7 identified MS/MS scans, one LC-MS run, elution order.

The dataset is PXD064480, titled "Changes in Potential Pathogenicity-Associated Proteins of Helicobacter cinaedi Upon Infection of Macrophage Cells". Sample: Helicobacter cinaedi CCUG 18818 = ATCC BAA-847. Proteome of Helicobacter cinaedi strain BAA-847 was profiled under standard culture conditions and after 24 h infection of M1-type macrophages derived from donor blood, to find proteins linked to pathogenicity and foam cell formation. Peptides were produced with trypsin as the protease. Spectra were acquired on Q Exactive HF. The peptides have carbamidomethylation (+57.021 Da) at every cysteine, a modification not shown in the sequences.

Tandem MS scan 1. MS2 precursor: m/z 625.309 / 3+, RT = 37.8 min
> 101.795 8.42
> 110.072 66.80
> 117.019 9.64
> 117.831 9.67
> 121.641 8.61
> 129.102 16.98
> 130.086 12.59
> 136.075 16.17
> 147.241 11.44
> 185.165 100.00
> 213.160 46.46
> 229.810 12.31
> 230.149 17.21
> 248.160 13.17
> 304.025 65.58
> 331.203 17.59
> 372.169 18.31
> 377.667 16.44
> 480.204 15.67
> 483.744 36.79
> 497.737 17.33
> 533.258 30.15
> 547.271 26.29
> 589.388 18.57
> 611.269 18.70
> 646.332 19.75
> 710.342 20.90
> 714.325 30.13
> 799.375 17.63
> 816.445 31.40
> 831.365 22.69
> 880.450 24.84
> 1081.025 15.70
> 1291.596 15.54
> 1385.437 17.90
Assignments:
y(2) +TK 248.160
y(5) +SEM[+15.9949] 611.269
y(6) +V 710.342
y(8) +AV 880.450
y(13)++ 714.325
b(2) +IV 213.160
b(9)++ 497.737
b(10)++ +A 533.258
y(1)-H2O 129.102
y(1)-NH3 130.086
y(2)-H2O 230.149
y(5)-CH4SO 547.271
y(8)-CH4SO 816.445
a(2) 185.165
int AYH 372.169
Imm-H 110.072
Imm-Y 136.075
Ranked matches:
- IVAYHESGHAVVSEM[+15.9949]TK, fairly high, 90%
Bonds covered: 7 of 16
Protein: ATP-dependent zinc metalloprotease FtsH (ftsH_2, A0AAI8ML69)
Protein's organism: Helicobacter cinaedi
Order not fixed by the main ion series: I1-V2, A3-Y4, H5-H9, S13-M15, T16-K17

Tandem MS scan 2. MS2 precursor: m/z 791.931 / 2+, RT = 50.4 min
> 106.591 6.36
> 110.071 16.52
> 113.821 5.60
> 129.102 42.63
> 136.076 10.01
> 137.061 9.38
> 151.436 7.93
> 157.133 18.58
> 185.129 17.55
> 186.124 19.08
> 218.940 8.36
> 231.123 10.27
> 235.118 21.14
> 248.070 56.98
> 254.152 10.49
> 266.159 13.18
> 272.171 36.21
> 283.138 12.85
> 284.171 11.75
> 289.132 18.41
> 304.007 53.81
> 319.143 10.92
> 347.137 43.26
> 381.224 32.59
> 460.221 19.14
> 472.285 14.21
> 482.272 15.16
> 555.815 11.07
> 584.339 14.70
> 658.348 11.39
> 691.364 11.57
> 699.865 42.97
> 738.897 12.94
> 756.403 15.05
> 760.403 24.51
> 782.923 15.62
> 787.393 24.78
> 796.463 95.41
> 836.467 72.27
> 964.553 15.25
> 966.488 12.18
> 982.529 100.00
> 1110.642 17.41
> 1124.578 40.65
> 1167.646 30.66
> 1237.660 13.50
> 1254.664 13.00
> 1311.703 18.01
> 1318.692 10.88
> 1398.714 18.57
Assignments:
y(2) +PR 272.171
y(4) +SI 472.285
y(7) +PIN 796.463
y(9) +GE 982.529
y(10) +K 1110.642
y(10)++ 555.815
y(11) +G 1167.646
y(11)++ 584.339
y(12) +S 1254.664
y(14) +SG 1398.714
y(14)++ 699.865
y(15)++ +L 756.403
b(2) +AL 185.129
b(8) 658.348
b(9) +E 787.393
b(14) 1311.703
y(12)-NH3 1237.660
y(14)-NH3++ 691.364
b(3)-H2O 254.152
a(2) 157.133
parent-H2O++ 782.923
int GK 186.124
Ranked matches:
- ALSGSGKGEPINSIPR, high, 99%
Bonds covered: 10 of 15
Order not fixed by the main ion series: S3-G4, P10-N12, S13-I14, P15-R16

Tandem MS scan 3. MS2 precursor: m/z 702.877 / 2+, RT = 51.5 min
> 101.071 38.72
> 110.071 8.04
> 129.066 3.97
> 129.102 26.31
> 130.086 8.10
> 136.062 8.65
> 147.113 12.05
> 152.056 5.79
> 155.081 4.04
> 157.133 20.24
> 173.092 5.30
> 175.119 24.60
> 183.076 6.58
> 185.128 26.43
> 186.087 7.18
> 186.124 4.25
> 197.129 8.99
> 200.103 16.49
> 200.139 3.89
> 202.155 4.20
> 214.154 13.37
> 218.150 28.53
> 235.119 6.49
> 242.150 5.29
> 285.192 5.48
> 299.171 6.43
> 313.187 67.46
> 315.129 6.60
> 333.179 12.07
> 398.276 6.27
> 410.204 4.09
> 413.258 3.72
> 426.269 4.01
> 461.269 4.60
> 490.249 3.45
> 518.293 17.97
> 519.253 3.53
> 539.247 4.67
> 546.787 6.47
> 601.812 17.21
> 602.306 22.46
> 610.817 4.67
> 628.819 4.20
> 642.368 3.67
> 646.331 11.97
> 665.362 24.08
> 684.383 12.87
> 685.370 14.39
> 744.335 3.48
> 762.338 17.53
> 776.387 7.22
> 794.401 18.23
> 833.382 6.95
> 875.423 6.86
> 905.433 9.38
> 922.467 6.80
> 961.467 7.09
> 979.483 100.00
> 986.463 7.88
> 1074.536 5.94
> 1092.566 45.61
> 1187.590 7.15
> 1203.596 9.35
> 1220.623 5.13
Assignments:
y(1) +K 147.113
y(2) +A 218.150
y(3) +D 333.179
y(4) +K 461.269
y(5) +G 518.293
y(6) +F 665.362
y(7) +E 794.401
y(8) +Q 922.467
y(9) +G 979.483
y(9)++ 490.249
y(10) +I 1092.566
y(10)++ 546.787
y(11) +Q 1220.623
y(11)++ 610.817
y(12)++ +A 646.331
b(2) +LA 185.128
b(3) +Q 313.187
b(4) +I 426.269
b(11) 1187.590
y(1)-H2O 129.102
y(1)-NH3 130.086
y(2)-H2O 200.139
y(7)-H2O 776.387
y(8)-NH3 905.433
y(9)-H2O 961.467
y(11)-NH3 1203.596
y(11)-H2O++ 601.812
y(11)-NH3++ 602.306
a(2) 157.133
a(3) 285.192
a(4) 398.276
int GQ 186.087
int GK 186.124
int AQ 200.103
int QI-CO 214.154
int QI 242.150
int QIG 299.171
int GQE 315.129
Imm-Q 101.071
Ranked matches:
- LAQIGQEFGKDAK, high, 99%
Bonds covered: 12 of 12
Protein: Translation initiation factor IF-2 (infB, A0AAI8MKP0)
Protein's organism: Helicobacter cinaedi
Order not fixed by the main ion series: none

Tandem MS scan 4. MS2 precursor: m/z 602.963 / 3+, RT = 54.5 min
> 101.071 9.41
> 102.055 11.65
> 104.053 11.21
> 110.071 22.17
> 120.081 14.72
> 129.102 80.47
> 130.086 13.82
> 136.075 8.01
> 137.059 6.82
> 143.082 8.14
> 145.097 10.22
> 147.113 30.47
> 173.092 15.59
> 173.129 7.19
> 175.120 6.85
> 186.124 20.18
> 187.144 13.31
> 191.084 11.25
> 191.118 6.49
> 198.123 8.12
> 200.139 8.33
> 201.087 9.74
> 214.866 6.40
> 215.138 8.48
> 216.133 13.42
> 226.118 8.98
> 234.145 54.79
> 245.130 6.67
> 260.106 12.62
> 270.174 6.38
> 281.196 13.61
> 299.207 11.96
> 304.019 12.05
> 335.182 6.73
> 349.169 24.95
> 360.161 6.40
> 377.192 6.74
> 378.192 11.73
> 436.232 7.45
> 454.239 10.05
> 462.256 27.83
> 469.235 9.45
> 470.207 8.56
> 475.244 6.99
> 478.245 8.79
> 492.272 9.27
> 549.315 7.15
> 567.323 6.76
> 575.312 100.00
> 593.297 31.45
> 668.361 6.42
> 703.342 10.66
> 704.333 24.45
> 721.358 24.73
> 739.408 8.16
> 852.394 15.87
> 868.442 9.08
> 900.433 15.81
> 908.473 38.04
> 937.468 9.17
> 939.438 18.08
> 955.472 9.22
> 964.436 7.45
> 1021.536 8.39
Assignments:
y(1) +K 147.113
y(2) +S 234.145
y(3) +D 349.169
y(4) +L 462.256
y(5) +M 593.297
y(6) +Q 721.358
y(7) +M 852.394
y(8) +S 939.438
b(2) +SK 216.133
b(4) +HT 454.239
b(5) +I 567.323
b(6) +T 668.361
b(7) +A 739.408
b(8) +E 868.442
b(9) +S 955.472
b(9)++ 478.245
y(1)-H2O 129.102
y(1)-NH3 130.086
y(6)-H2O 703.342
y(6)-NH3 704.333
b(2)-H2O 198.123
b(3)-H2O 335.182
b(4)-H2O 436.232
b(5)-H2O 549.315
b(9)-H2O 937.468
b(9)-H2O++ 469.235
int TA-CO 145.097
int TA 173.092
int TI-CO 187.144
int AE 201.087
int TI 215.138
int ML 245.130
int MQ 260.106
int MLD 360.161
Imm-Q 101.071
Imm-E 102.055
Imm-M 104.053
Imm-H 110.071
Ranked matches:
- SKHTITAESMQMLDSK, high, 99%
Bonds covered: 13 of 15
Protein: Single-stranded DNA-binding protein (ssb, A0AAI8ML66)
Protein's organism: Helicobacter cinaedi
Order not fixed by the main ion series: S1-K2, H3-T4

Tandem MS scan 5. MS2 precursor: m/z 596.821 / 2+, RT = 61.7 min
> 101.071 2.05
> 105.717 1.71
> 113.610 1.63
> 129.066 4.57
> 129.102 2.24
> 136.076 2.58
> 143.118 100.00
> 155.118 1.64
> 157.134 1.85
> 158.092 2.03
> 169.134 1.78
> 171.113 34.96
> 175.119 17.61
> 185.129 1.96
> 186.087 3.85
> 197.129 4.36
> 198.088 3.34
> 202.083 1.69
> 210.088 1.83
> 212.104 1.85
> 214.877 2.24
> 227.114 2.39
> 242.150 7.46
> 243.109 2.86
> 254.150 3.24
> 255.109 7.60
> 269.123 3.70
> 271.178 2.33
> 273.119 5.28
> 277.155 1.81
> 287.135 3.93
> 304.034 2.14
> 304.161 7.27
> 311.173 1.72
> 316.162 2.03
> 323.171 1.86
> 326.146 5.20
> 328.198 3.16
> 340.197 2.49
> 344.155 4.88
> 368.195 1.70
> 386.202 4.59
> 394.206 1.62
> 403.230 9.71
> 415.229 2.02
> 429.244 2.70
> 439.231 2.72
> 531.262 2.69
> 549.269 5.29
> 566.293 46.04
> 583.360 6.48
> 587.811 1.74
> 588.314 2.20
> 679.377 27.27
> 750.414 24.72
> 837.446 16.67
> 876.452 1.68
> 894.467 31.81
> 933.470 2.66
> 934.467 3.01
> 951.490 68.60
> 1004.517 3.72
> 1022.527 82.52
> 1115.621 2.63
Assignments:
y(1) +R 175.119
y(2) +E 304.161
y(3) +V 403.230
y(4) +Y 566.293
y(5) +I 679.377
y(6) +A 750.414
y(7) +S 837.446
y(8) +G 894.467
y(9) +G 951.490
y(10) +A 1022.527
b(2) +GI 171.113
b(3) +A 242.150
y(1)-NH3 158.092
y(2)-NH3 287.135
y(3)-NH3 386.202
y(4)-NH3 549.269
y(8)-H2O 876.452
y(9)-H2O 933.470
y(9)-NH3 934.467
y(10)-H2O 1004.517
a(2) 143.118
parent-H2O++ 587.811
int AG-CO 101.071
int AG 129.066
int IA-CO 157.134
int IA 185.129
int AGG 186.087
int GGS 202.083
int AGGS 273.119
int IY 277.155
Imm-Y 136.076
parent-H2O++ isotope 588.314
Ranked matches:
- GIAGGSAIYVER, high, 99%
Bonds covered: 10 of 11
Order not fixed by the main ion series: G1-I2

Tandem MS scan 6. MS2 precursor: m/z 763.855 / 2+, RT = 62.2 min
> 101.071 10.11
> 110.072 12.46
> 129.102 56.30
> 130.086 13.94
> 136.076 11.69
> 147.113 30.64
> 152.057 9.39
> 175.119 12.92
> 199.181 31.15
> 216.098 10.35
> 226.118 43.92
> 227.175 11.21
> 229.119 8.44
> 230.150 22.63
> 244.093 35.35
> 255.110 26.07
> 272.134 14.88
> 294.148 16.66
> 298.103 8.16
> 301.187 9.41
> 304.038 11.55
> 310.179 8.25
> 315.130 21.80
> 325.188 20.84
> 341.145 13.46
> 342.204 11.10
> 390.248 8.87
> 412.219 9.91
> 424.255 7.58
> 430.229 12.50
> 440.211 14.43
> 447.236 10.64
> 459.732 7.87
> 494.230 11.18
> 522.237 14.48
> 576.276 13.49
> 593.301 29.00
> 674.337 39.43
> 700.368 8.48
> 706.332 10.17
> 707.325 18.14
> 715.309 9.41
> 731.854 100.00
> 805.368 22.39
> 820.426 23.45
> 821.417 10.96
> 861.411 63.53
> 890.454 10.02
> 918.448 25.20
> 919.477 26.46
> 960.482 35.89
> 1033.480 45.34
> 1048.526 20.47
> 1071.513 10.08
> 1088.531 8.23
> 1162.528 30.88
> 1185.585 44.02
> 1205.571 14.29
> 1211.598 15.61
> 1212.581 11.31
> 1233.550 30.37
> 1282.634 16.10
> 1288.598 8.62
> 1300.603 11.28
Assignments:
y(1) +K 147.113
y(2) +M[+15.9949] 294.148
y(4) +EA 494.230
y(12)++ 706.332
b(2) +DR 272.134
b(6) 674.337
b(7) +M 805.368
b(8) +I 918.448
b(8)++ 459.732
b(9) +D 1033.480
b(10) +E 1162.528
b(11) +A 1233.550
y(1)-H2O 129.102
y(1)-NH3 130.086
y(2)-CH4SO 230.150
y(3)-CH4SO 301.187
y(4)-CH4SO 430.229
b(2)-NH3 255.110
a(8) 890.454
a(11) 1205.571
parent-CH4SO++ 731.854
Imm-Y 136.076
Ranked matches:
- DRPAYAMIDEAM[+15.9949]K, high, 99%
Bonds covered: 9 of 12
Protein: Cysteine synthase (cysK_2, A0AAI8QFI1)
Protein's organism: Helicobacter cinaedi
Order not fixed by the main ion series: P3-A6
Apparently also in the isolation window: ILDPQVVGEEHYK [z=2] - b(2) 227.175, y(2) 310.179, b(3) 342.204, y(3) 447.236, y(4) 576.276, y(7) 861.411, y(8) 960.482, y(9) 1088.531, y(10) 1185.585

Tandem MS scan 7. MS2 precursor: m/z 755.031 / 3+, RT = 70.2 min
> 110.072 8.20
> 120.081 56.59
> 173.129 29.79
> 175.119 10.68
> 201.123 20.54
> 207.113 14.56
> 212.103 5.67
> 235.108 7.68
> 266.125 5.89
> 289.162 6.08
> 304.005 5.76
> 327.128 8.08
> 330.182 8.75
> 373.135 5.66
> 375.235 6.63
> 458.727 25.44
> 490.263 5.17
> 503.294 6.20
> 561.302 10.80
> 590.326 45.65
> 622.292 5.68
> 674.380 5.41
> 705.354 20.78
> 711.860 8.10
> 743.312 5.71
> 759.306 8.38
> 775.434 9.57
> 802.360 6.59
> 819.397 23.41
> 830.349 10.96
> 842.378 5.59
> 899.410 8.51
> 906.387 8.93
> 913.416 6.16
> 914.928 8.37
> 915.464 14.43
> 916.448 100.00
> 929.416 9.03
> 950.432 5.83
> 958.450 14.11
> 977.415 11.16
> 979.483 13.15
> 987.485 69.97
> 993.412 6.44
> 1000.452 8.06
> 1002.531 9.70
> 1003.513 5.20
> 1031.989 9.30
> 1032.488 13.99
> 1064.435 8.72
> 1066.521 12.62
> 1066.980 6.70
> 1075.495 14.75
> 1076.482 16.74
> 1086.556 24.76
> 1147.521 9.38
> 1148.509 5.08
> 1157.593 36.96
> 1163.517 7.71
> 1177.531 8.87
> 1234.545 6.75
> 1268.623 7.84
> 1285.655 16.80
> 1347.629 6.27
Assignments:
y(1) +R 175.119
y(2) +N 289.162
y(4) +TI 503.294
y(5) +S 590.326
y(6) +D 705.354
y(7) +N 819.397
y(8) +P 916.448
y(8)++ 458.727
y(9) +A 987.485
y(10) +V 1086.556
y(11) +A 1157.593
y(12) +Q 1285.655
y(13)++ +H 711.860
y(17)++ 914.928
y(18)++ +S 958.450
y(19)++ +F 1031.989
y(20)++ +S 1075.495
b(2) +IS 201.123
b(11) 1177.531
b(13) +VA 1347.629
y(12)-NH3 1268.623
y(20)-NH3++ 1066.980
b(3)-H2O 330.182
a(2) 173.129
int SF-CO 207.113
int PN 212.103
int SF 235.108
int HQ 266.125
int PND 327.128
Imm-H 110.072
Imm-F 120.081
y(19)++ isotope 1032.488
Ranked matches:
- ISFSGYGEHQAVAPNDSTINR, high, 99%
Bonds covered: 16 of 20
Protein: Flagellar motor protein (motB, A0AAI8QHM2)
Protein's organism: Helicobacter cinaedi
Order not fixed by the main ion series: G5-E8, T18-I19